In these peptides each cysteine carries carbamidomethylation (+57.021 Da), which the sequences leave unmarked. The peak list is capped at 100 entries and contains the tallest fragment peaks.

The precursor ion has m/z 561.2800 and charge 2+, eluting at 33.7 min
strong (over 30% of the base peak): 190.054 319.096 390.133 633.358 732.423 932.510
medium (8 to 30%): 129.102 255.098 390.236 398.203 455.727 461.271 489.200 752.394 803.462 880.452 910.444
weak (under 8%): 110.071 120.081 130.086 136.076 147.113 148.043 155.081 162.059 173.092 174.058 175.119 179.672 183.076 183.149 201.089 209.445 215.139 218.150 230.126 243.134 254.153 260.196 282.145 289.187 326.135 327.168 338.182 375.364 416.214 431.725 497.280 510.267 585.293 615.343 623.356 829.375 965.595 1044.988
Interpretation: [Acetyl]-M[Oxidation]EAVATATAAK - high, 99%
Elemental formula: C46H80N12O18S; Precursor mass error: +1.8 ppm; Cleavages seen: 9 of 10; Protein's organism: Homo sapiens; Observed mass: 1120.545 Da; Residues the ladder does not order: A5-T6
Identified fragments:
190.05 b1
633.36 y7
319.10 b2
732.42 y8
390.13 b3
932.51 y10
129.10 y1-H2O
803.46 y9
390.24 y4
461.27 y5
255.10 b2-CH4SO
489.20 b4
289.19 y3
162.06 a1
147.11 y1
218.15 y2
615.34 y7-H2O
173.09 int AT
155.08 int AT-H2O
183.08 int EA-H2O
326.14 b3-CH4SO
201.09 int EA
130.09 y1-NH3

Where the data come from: The sample material stems from Homo sapiens. Protease: trypsin. The fragments were produced by HCD.